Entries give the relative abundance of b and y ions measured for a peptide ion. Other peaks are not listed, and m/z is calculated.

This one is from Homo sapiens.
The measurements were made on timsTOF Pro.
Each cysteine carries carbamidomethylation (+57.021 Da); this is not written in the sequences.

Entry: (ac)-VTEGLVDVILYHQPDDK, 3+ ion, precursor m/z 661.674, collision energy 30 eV
(243.1339;53) [b2+]
(262.1397;40) [y2+]
(370.1721;73) [y6++]
(372.1765;37) [b3+]
(429.1980;71) [b4+]
(451.7038;54) [y7++]
(474.2195;65) [y4+]
(508.2458;66) [y8++]
(542.2820;65) [b5+]
(564.7878;41) [y9++]
(602.2780;45) [y5+]
(614.3220;61) [y10++]
(641.3505;39) [b6+]
(671.8355;36) [y11++]
(721.3698;37) [y12++]
(739.3369;45) [y6+]
(756.3774;27) [b7+]
(777.9117;46) [y13++]
(806.4225;38) [y14++]
(855.4458;25) [b8+]
(870.9438;100) [y15++]
(902.4003;16) [y7+]
(921.4677;50) [y16++]
(968.5299;8) [b9+]
(1015.4843;47) [y8+]
(1128.5684;46) [y9+]
(1227.6368;7) [y10+]
(1342.6638;46) [y11+]

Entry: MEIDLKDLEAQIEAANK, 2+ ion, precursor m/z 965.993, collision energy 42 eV
(261.0904;60) [b2+]
(261.1557;69) [y2+]
(332.1928;24) [y3+]
(374.1744;13) [b3+]
(403.2299;100) [y4+]
(489.2014;67) [b4+]
(532.2725;94) [y5+]
(602.2854;49) [b5+]
(645.3566;60) [y6+]
(730.3804;11) [b6+]
(773.4152;73) [y7+]
(844.4523;41) [y8+]
(845.4073;76) [b7+]
(958.4914;42) [b8+]
(973.4949;25) [y9+]
(1086.5790;52) [y10+]
(1087.5339;13) [b9+]
(1158.5710;87) [b10+]
(1201.6060;11) [y11+]
(1286.6296;58) [b11+]
(1329.7009;27) [y12+]
(1442.7849;72) [y13+]
(1528.7563;25) [b13+]

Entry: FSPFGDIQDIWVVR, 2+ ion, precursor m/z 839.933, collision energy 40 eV
(235.1077;58) [b2+]
(274.1874;61) [y2+]
(332.1605;46) [b3+]
(373.2558;67) [y3+]
(479.2289;73) [b4+]
(536.2504;62) [b5+]
(559.3351;97) [y4+]
(651.2773;12) [b6+]
(672.4191;81) [y5+]
(764.3614;65) [b7+]
(787.4461;99) [y6+]
(915.5047;100) [y7+]
(1028.5887;80) [y8+]
(1143.6157;44) [y9+]
(1200.6372;44) [y10+]
(1347.7056;41) [y11+]
(1444.7583;22) [y12+]